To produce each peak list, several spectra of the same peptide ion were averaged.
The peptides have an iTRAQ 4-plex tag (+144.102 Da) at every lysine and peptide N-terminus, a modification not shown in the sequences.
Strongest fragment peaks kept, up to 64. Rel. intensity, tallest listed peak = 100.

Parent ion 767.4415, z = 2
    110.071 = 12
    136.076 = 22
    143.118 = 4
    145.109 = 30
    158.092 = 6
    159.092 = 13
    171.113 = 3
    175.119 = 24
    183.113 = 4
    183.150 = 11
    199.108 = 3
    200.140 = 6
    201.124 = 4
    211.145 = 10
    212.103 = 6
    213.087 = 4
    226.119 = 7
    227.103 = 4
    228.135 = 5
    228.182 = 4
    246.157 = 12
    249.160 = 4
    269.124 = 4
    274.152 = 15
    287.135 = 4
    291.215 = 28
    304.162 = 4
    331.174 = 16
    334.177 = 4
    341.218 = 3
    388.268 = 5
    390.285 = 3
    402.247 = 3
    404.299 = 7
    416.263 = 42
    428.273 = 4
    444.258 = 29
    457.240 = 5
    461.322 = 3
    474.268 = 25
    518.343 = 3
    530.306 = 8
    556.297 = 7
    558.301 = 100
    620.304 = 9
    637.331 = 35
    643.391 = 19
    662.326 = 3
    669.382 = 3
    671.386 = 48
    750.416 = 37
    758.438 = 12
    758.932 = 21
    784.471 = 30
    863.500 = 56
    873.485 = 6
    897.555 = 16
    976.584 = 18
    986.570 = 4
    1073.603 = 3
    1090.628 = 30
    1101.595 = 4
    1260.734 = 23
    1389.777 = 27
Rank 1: EGLNILLYGIER [very high, 99%]
Molecular formula: C67[13C]3H116N17[15N]O20 | Cleavages seen: 10 of 11 | Order not fixed by the main ion series: G9-I10
Fragment ions: y1 (175.119) | y2 (304.162) | y4 (474.268) | y5 (637.331) | y6 (750.416) | y7 (863.500) | y8 (976.584) | y9 (1090.628) | y11 (1260.734) | b1 (274.152) | b2 (331.174) | b3 (444.258) | b4 (558.301) | b5 (671.386) | b6 (784.471) | b7 (897.555) | y1-NH3 (158.092) | y2-NH3 (287.135) | y4-NH3 (457.240) | y5-NH3 (620.304) | y9-NH3 (1073.603) | a1 (246.157) | a3 (416.263) | a4 (530.306) | a5 (643.391) | precursor-H2O^2 (758.438) | precursor-NH3^2 (758.932) | internal GL-CO (143.118) | internal GL (171.113) | internal LN-CO (200.140) | internal LN (228.135) | internal LYG (334.177) | internal LNI (341.218) | Imm-Y (136.076) | whole tag (145.109)

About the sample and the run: The sample originates from Plasmodium falciparum. Fragmentation method: HCD.